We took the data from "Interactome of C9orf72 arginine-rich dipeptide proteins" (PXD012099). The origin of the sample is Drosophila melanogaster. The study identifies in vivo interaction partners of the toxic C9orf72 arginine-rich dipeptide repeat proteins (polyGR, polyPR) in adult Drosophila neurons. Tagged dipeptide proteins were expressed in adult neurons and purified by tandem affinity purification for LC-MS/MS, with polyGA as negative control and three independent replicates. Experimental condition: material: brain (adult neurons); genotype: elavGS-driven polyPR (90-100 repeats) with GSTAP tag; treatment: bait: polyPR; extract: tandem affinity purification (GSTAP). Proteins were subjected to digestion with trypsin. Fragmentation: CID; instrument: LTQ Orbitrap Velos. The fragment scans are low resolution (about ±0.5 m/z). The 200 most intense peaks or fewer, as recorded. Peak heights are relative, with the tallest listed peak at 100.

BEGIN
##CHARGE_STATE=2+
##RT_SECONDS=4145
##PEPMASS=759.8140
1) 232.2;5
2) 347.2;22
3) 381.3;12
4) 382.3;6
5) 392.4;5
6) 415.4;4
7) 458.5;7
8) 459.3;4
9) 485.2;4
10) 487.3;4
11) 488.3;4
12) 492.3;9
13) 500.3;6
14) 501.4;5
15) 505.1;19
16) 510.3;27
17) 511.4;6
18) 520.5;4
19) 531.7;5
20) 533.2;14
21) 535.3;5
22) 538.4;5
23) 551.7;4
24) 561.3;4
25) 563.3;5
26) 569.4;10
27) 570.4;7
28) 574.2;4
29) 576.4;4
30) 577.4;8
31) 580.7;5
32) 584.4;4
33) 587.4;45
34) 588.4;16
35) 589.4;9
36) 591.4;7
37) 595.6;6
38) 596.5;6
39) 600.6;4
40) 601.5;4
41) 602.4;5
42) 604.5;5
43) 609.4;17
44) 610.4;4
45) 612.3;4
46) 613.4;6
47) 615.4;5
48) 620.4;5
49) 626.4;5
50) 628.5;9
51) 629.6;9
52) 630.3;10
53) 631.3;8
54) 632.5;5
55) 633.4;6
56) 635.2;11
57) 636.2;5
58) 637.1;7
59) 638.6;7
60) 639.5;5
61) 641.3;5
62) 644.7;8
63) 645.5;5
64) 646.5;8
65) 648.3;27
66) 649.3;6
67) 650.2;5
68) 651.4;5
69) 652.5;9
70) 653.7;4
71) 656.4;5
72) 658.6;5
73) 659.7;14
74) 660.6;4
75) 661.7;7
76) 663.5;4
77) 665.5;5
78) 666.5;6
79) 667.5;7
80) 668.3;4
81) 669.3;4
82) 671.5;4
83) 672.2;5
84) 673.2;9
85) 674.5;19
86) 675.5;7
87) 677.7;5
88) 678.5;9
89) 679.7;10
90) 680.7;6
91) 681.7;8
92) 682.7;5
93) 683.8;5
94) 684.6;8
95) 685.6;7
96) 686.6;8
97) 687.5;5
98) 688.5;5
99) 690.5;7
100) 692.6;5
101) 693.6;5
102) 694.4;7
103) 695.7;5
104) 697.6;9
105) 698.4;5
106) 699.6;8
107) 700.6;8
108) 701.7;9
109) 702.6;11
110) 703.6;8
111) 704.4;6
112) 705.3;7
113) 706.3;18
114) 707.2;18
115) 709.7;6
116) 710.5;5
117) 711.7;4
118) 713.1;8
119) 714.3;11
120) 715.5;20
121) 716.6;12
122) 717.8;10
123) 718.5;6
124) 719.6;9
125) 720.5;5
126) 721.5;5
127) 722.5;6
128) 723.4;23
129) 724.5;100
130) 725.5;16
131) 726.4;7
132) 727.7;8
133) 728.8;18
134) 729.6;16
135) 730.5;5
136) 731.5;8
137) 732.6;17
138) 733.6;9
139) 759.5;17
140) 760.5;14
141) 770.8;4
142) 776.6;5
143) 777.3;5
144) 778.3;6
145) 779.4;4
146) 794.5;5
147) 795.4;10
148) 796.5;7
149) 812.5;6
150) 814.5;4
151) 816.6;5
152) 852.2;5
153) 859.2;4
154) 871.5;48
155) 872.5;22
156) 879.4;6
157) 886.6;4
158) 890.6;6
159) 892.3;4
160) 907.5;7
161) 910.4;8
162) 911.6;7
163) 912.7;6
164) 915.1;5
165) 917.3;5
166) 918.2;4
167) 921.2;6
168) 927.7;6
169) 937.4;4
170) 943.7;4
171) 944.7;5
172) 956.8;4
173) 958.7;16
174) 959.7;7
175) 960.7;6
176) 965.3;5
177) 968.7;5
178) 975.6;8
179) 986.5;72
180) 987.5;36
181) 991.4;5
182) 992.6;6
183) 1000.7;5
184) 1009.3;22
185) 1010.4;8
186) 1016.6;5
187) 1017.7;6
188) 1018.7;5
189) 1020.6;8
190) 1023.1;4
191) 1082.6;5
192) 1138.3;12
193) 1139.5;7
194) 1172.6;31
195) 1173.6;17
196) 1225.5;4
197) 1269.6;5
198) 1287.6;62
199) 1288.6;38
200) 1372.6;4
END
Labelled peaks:
* 724.5 = y6 or y11^2
* 986.5 = y8
* 1287.6 = y10
* 871.5 = y7
* 1288.6 = y10+i
* 987.5 = y8+i
* 1172.6 = y9
* 510.3 = y4
* 648.3 = b5
* 872.5 = y7+i
* 1009.3 = b8
* 347.2 = b3
* 609.4 = y5
* 1173.6 = y9+i
* 533.2 = b4
* 381.3 = y3
* 630.3 = b5-H2O
* 795.4 = b6
* 492.3 = y4-H2O
* 1010.4 = b8+i
* 910.4 = b7
* 591.4 = y5-H2O
* 649.3 = b5+i
* 511.4 = y4+i
* 777.3 = b6-H2O
* 991.4 = b8-H2O
* 232.2 = b2
* 1269.6 = y10-H2O
* 1372.6 = b11
* 610.4 = y5+i
* 1225.5 = b10
Call: AC[+57.0215]DWDFDVESFK [very strong, 99%]
PTMs: carbamidomethylation on C2 | Formula: C68H91N15O23S | Theoretical neutral mass: 1517.6133 Da | Error: +0.1 ppm | Cleavages seen: 10 of 11 | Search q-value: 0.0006 | Species: Drosophila melanogaster | Order taken from the database: A1-C2